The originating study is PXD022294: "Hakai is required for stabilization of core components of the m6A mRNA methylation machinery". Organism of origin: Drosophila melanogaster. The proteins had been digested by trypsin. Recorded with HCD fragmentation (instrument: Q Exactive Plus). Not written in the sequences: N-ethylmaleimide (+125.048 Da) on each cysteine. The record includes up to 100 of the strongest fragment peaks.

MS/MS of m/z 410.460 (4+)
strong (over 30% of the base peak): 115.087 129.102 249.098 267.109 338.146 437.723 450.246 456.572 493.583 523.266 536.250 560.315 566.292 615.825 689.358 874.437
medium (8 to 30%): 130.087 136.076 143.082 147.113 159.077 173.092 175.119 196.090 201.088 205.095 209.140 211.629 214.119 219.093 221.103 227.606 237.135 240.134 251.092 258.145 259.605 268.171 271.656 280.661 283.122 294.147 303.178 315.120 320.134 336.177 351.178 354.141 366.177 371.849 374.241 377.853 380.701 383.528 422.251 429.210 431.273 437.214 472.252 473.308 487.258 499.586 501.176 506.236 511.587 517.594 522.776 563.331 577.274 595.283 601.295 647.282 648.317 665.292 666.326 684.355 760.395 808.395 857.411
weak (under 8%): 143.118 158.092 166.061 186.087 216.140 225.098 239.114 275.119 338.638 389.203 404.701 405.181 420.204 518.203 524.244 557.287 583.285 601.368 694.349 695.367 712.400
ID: AAEHVSAVNAEEKQR [firm, 99%]
Elemental formula: C67H111N23O25 | Calculated mass: 1637.8121 Da | Backbone bonds with an ion: 14 of 14 | Source protein: Kinesin heavy chain (Khc, P17210) | Organism: Drosophila melanogaster | Precursor neutral mass: 1637.811 Da | Order not fixed by the main ion series: none
Fragment assignments: 566.292 y10++; 523.266 y14+++; 456.572 y12+++; 115.087 a2; 615.825 y11++; 437.723 y7++; 689.358 y5; 560.315 y4; 338.146 int AEH; 874.437 y7; 249.098 int EH-H2O; 267.109 int EH; 760.395 y6; 380.701 y6++; 487.258 y8++; 499.586 y13+++; 431.273 y3; 143.082 b2; 522.776 y9++; 303.178 y2; 175.119 y1; 595.283 b6; 429.210 y7-NH3++; 271.656 y4-H2O++; 280.661 y4++; 577.274 b6-H2O; 240.134 int EK-H2O; 857.411 y7-NH3; 684.355 y12++; 214.119 int VN; 336.177 y5-H2O++; 666.326 b7; 201.088 int AE; 258.145 int EK; 366.177 int EHV; 437.214 int AEHV; 159.077 int SA; 173.092 int AE-CO; 320.134 int AEH-H2O; 205.095 b4++; 196.090 b4-H2O++; 158.092 y1-NH3; 216.140 y3++; 186.087 int NA; 557.287 y10-H2O++; 239.114 int EH-CO
Likely co-fragmented peptide: VHGGVLENQM[Oxidation]K, 3+, precursor 409.88. Ions: 147.113 y1; 237.135 b2; 294.147 y2; 351.178 b4; 450.246 b5; 536.250 y4; 563.331 b6; 665.292 y5